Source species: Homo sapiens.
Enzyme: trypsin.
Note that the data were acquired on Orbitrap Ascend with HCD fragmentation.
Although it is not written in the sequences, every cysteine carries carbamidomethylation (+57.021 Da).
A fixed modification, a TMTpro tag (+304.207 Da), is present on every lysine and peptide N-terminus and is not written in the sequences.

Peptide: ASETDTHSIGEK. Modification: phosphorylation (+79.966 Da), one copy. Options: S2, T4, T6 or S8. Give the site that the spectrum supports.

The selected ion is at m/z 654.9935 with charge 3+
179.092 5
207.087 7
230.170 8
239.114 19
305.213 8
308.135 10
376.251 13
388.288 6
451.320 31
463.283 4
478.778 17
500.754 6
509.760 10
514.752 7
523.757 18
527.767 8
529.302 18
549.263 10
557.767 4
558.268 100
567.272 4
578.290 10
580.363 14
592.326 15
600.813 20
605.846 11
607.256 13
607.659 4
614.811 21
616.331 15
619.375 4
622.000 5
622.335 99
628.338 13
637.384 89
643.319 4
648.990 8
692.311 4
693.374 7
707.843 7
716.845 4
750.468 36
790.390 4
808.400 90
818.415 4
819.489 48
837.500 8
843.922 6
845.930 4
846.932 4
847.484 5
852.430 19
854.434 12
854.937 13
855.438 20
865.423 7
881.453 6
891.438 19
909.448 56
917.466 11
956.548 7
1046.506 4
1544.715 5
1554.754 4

S8 carries the modification: ASETDTHS[Phospho]IGEK. b7^2 at 523.757, b6 at 909.448 and y5 at 917.466 can be explained by S8 but not by T6. S8, not T4, is consistent with b7^2 at 523.757, b5 at 808.400 and b6 at 909.448. Putting the modification on S8 matches b7^2 at 523.757, b5 at 808.400 and b6 at 909.448; putting it on S2 does not.

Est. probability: 99%
Assigned peaks:
b8-98^2: 558.268
precursor-98^3: 622.335
b5: 808.400
y3: 637.384
b6: 909.448
y5-98: 819.489
y4: 750.468
y1: 451.320
b9-98^2: 614.811
b6-18: 891.438
int TH: 239.114
y7-98^2: 529.302
b7^2: 523.757
y6-98^2: 478.778
b3: 592.326
y2: 580.363
b8^2: 607.256
b1: 376.251
y5: 917.466
y7^2: 578.290
precursor-18^3: 648.990
intact tag: 305.213
y6^2: 527.767
y6-98: 956.548
b4: 693.374
b7-18^2: 514.752
b11-98^2: 707.843
a6: 881.453
b2: 463.283
y3-18: 619.375
b10-98^2: 643.319
b10^2: 692.311
b5-18: 790.390
b7: 1046.506